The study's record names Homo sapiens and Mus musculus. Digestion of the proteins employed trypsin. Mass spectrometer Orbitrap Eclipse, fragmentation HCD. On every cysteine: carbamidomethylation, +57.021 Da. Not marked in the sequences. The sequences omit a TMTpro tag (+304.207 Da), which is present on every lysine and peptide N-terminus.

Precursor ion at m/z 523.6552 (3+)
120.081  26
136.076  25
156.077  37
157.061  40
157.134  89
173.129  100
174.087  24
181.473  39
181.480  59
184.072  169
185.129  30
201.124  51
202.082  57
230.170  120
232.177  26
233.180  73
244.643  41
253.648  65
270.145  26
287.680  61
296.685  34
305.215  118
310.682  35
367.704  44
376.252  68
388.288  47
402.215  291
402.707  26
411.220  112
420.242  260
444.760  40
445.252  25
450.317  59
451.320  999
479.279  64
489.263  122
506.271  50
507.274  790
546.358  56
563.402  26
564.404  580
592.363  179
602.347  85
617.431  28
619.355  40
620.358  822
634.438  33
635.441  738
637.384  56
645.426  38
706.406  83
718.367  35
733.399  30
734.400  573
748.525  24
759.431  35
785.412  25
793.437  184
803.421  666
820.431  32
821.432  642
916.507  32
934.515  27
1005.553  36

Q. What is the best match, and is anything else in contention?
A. {"DSLNSIALK": "99%"}

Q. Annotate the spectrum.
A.
157.13	int(IA-CO)
173.13	int(SL-CO)
174.09	int(NS-CO)
184.07	int(NS-H2O)
185.13	int(IA)
201.12	int(SL)
202.08	int(NS)
305.22	tag ion
420.24	b1
451.32	y1
479.28	a2
489.26	b2-H2O
507.27	b2
564.40	y2
592.36	a3
602.35	b3-H2O
617.43	y3-H2O
620.36	b3
635.44	y3
706.41	a4
734.40	b4
748.53	y4
793.44	a5
803.42	b5-H2O
821.43	b5
916.51	b6-H2O
934.52	b6
1005.55	b7

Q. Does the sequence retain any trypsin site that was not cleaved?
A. No site was missed.

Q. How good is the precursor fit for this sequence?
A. Referenced to the computed m/z of 523.6550, the error is +0.5 ppm.

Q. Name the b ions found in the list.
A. b1, b2, b3, b4, b5, b6 and b7.

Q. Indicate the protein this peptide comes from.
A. Oxidation resistance protein 1 (OXR1, Q8N573, Homo sapiens), residues 107 to 115 (other genes whose proteins hold it: 1).